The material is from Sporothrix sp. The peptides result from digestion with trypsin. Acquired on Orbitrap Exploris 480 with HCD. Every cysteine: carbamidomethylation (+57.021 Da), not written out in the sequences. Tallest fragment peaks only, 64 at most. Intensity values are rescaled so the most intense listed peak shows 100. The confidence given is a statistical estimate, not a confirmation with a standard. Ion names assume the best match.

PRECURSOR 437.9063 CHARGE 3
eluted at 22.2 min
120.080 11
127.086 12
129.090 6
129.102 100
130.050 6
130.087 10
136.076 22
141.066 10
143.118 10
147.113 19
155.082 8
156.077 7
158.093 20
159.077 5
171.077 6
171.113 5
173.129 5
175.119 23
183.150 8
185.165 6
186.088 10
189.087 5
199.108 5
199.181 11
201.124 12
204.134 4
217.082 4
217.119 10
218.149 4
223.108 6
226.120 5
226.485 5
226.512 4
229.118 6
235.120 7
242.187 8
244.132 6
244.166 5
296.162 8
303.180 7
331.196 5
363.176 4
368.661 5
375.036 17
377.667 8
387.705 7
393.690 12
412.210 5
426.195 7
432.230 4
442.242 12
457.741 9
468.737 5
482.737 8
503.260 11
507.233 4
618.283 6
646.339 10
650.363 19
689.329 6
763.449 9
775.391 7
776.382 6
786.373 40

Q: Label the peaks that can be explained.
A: 158.093 [a2]; 175.119 [y1]; 186.088 [b2]; 303.180 [y2]; 393.690 [y7^2]; 432.230 [precursor-NH3^3]; 457.741 [y8^2]; 503.260 [y4]; 618.283 [y5]; 689.329 [y6]; 786.373 [y7]

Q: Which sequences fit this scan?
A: NAVLKPADAEQR (99%)

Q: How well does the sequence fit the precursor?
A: theoretical_mz=437.9054; error=+2.1 ppm.

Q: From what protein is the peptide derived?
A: 5'-3' exoribonuclease 1 (exo2, A0ABP0APX2, Sporothrix eucalyptigena), residues 1186 to 1197.